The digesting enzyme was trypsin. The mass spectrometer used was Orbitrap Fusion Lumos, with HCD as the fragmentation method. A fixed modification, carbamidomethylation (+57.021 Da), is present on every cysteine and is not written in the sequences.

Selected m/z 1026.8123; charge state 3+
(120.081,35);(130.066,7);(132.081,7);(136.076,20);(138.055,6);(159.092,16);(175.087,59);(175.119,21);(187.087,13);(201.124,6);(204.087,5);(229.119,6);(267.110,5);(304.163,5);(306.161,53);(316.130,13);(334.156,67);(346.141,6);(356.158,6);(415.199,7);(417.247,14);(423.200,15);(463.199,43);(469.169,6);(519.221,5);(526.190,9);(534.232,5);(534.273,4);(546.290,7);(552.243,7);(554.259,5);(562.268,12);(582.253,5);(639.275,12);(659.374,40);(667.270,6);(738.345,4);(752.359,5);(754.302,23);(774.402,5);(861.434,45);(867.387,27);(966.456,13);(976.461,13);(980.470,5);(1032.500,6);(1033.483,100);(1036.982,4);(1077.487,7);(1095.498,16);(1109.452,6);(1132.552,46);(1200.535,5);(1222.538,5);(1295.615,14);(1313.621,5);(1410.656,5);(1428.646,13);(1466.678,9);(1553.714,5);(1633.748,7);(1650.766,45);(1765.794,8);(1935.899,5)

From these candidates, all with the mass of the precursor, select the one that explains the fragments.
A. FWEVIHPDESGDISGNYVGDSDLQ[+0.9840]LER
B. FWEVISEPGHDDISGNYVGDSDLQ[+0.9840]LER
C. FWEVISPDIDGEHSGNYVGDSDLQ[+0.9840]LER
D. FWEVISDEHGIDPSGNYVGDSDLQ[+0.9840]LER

Option D. Matches (b and y ions) = 16 for A, 16 for B, 16 for C and 23 for D.

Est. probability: 99%
Peak assignments: {"1033.48": "y9", "334.16": "b2", "306.16": "a2", "1132.55": "y10", "1650.77": "y15", "861.43": "y7", "463.20": "b3", "659.37": "y5", "120.08": "imm. F", "175.12": "y1", "136.08": "imm. Y", "159.09": "imm. W", "423.20": "internal-HGID", "417.25": "y3", "1295.62": "y11", "976.46": "y8", "316.13": "internal-WE", "1428.65": "b12", "562.27": "b4", "1466.68": "y13", "1765.79": "y16", "1633.75": "y15-NH3", "415.20": "internal-WEV", "546.29": "y4", "201.12": "internal-IS", "229.12": "internal-EV", "356.16": "internal-PSGN", "469.17": "internal-SDEH", "774.40": "y6", "1313.62": "b11", "304.16": "y2", "1935.90": "y18", "1200.54": "b10", "267.11": "internal-EH", "1553.71": "y14", "519.22": "internal-PSGNY", "534.27": "a4", "1036.98": "y19^2+"}